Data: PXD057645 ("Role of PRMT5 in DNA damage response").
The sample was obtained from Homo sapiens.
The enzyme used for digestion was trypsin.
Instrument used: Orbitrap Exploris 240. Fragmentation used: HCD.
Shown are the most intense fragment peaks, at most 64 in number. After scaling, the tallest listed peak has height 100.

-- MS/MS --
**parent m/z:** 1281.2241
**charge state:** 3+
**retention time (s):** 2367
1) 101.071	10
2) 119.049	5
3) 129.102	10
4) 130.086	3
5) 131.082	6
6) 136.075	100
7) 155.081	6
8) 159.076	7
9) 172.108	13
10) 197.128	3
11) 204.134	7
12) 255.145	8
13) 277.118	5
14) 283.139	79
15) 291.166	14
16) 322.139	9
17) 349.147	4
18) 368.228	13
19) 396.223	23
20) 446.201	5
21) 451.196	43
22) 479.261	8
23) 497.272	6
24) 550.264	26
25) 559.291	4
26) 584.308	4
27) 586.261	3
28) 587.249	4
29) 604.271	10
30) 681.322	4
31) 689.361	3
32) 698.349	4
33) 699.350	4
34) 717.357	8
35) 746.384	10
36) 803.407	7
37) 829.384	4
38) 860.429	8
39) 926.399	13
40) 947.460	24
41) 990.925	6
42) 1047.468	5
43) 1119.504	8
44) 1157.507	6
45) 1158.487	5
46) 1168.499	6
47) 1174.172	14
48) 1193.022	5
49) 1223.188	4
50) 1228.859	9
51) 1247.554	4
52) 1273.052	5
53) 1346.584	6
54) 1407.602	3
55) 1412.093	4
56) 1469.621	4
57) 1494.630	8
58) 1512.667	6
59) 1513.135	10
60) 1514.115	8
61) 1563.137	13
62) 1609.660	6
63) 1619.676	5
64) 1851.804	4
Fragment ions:
204.134 → y(2) +GK
291.166 → y(3) +S
451.196 → y(4) +C[Carbamidomethyl]
550.264 → y(5) +V
746.384 → y(7) +PV
803.407 → y(8) +G
860.429 → y(9) +G
947.460 → y(10) +S
1119.504 → y(12) +GD
1247.554 → y(13) +Q
1407.602 → y(14) +C[Carbamidomethyl]
1494.630 → y(15) +S
1609.660 → y(16) +D
1851.804 → y(19) +GGK
926.399 → y(19)^2+
990.925 → y(20)^2+ +E
1047.468 → y(21)^2+ +L
1157.507 → y(23)^2+ +GY
1193.022 → y(24)^2+ +A
1346.584 → y(26)^2+ +FC[Carbamidomethyl]
1412.093 → y(27)^2+ +M
1174.172 → y(34)^3+
159.076 → b(2) +SA
322.139 → b(3) +Y
604.271 → b(6) +PGQ
717.357 → b(7) +I
129.102 → y(1)-H2O
130.086 → y(1)-NH3
586.261 → b(6)-H2O
587.249 → b(6)-NH3
699.350 → b(7)-H2O
131.082 → a(2)
689.361 → a(7)
155.081 → int(PG)
197.128 → int(PV)
283.139 → int(PGQ)
396.223 → int(PGQI)
446.201 → int(YPGQ)
497.272 → int(PGQIT)
101.071 → immonium Q
136.075 → immonium Y
Ranked matches:
- SAYPGQITSNMFC[Carbamidomethyl]AGYLEGGKDSC[Carbamidomethyl]QGDSGGPVVC[Carbamidomethyl]SGK - 0.99
Modifications: carbamidomethylation on C13, carbamidomethylation on C24 and carbamidomethylation on C34 | Chemical formula: C159H245N45O58S4 | Calculated monoisotopic mass: 3840.6488 Da | Order not shown by the fragments: S1-A2, P4-Q6, T8-N10, F12-C13, G15-Y16, G19-K21, G26-D27, P31-V32, G36-K37